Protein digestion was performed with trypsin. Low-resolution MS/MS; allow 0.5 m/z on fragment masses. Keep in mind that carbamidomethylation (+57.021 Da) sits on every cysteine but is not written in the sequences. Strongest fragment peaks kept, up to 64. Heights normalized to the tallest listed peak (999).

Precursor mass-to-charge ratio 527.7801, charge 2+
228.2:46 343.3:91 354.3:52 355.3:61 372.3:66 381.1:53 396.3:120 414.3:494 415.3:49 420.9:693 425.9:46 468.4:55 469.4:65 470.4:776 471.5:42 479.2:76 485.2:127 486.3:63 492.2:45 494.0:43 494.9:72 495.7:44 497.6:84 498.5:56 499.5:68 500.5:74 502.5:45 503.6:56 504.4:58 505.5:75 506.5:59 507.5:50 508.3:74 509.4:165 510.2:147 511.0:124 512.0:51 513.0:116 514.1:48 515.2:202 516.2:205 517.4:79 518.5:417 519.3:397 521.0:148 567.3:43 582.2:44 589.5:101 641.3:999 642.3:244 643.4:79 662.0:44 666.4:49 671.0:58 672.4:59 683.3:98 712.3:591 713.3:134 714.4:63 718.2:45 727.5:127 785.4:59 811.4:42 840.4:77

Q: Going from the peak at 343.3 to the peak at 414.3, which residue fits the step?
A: Here the gap is 71.0, a match for alanine (A) with its residue mass of 71.0.

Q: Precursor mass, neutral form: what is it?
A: 1053.546 Da [(m/z − 1.00728) × 2].

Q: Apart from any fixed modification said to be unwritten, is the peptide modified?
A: Modifications to report: none.

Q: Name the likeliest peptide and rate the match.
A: DVKAPGDQPK (almost certain)

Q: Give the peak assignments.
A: 343.3 = b3, 372.3 = y3, 396.3 = b4-H2O, 414.3 = b4, 415.3 = b4 iso1, 420.9 = y8^2+, 470.4 = y9^2+, 518.5 = p-H2O^2+, 641.3 = y6, 642.3 = y6 iso1, 683.3 = b7, 712.3 = y7, 713.3 = y7 iso1, 811.4 = b8, 840.4 = y8